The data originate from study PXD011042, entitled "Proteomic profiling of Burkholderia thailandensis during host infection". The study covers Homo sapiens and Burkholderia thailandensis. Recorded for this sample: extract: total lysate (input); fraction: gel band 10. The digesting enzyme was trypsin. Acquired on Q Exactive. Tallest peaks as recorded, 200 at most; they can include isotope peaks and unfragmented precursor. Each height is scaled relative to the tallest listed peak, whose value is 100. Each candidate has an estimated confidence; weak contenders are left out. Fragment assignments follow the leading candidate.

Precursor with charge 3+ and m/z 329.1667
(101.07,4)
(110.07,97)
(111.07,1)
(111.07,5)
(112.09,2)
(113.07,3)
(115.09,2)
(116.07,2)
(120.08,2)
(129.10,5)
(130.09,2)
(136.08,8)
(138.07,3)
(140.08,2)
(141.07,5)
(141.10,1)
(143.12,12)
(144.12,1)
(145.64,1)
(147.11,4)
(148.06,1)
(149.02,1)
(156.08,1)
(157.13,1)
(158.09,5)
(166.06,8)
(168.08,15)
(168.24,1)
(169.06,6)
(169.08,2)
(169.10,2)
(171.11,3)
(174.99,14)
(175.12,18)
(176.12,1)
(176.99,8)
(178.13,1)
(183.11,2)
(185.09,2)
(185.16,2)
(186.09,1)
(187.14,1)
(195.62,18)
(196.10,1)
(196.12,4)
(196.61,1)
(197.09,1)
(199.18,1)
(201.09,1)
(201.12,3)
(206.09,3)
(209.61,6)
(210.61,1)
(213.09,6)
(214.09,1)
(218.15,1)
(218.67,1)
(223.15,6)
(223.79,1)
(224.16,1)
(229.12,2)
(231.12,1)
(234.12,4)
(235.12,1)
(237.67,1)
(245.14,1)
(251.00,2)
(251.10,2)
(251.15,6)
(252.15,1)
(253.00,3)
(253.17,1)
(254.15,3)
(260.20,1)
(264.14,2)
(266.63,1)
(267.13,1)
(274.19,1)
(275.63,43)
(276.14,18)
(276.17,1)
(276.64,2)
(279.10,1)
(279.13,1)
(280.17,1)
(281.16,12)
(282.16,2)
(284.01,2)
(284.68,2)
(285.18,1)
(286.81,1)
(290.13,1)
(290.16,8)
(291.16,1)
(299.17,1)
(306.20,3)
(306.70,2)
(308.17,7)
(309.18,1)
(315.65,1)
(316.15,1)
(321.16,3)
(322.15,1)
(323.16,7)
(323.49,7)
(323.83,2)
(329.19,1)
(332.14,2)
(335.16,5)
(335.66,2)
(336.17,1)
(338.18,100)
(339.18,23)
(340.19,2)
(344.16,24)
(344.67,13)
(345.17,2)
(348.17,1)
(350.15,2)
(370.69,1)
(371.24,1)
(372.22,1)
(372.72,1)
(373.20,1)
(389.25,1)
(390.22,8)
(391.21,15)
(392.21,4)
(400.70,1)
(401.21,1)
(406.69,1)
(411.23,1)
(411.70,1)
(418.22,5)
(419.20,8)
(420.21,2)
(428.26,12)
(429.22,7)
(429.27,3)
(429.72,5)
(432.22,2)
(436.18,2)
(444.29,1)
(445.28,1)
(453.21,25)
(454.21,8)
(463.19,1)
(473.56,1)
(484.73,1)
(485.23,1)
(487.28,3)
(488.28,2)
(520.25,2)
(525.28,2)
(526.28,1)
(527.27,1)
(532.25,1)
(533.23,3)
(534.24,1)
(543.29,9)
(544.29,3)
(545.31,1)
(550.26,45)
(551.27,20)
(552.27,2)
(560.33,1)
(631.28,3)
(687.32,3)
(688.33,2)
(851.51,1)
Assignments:
101.07 → a1
110.07 → imm(H)
111.07 → imm(H) isotope
112.09 → imm(R-NH3)
136.08 → imm(Y)
143.12 → int(GI-CO)
144.12 → int(GI-CO) isotope
158.09 → a2
168.08 → b2-H2O
169.06 → b2-NH3
169.08 → b2-H2O isotope
171.11 → int(GI)
175.12 → y1
176.12 → y1 isotope
185.09 → int(PD-CO)
186.09 → b2
209.61 → b4-H2O^2+
213.09 → int(PD)
214.09 → int(PD) isotope
223.15 → int(IH-CO)
224.16 → int(IH-CO) isotope
235.12 → int(HP)
251.10 → int(DY-CO)
251.15 → int(IH)
252.15 → int(IH) isotope
266.63 → y4-H2O^2+
275.63 → y4^2+
276.14 → y4^2+ isotope
276.64 → y4^2+ 2nd isotope
279.10 → int(DY)
281.16 → b3-H2O
282.16 → b3-H2O isotope
299.17 → b3
308.17 → int(GIH)
309.18 → int(GIH) isotope
315.65 → b6-H2O^2+
321.16 → y2-NH3
323.16 → parent-H2O^3+
323.49 → parent-H2O^3+ isotope
323.83 → parent-H2O^3+ 2nd isotope
335.16 → y5-H2O^2+
335.66 → y5-H2O^2+ isotope
338.18 → y2
339.18 → y2 isotope
340.19 → y2 2nd isotope
344.16 → y5^2+
344.67 → y5^2+ isotope
345.17 → y5^2+ 2nd isotope
350.15 → int(HPD)
400.70 → y6^2+
418.22 → b4-H2O
419.20 → b4-NH3
420.21 → b4-NH3 isotope
429.22 → y7^2+
429.72 → y7^2+ isotope
436.18 → y3-NH3
453.21 → y3
454.21 → y3 isotope
532.25 → y4-H2O
533.23 → y4-NH3
550.26 → y4
551.27 → y4 isotope
552.27 → y4 2nd isotope
631.28 → b6-NH3
687.32 → y5
688.33 → y5 isotope
Suggested sequence: QGIHPDYR - 0.99
PTMs: none
Calculated mass: 984.4777 Da
Precursor mass error: +0.5 ppm
Matched intensity: 72%
Bond coverage: 7 of 7
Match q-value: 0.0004
Protein: Large ribosomal subunit protein bL31B (rpmE2, Q2SWG5)
Protein's organism: Burkholderia thailandensis
Order not fixed by the main ion series: none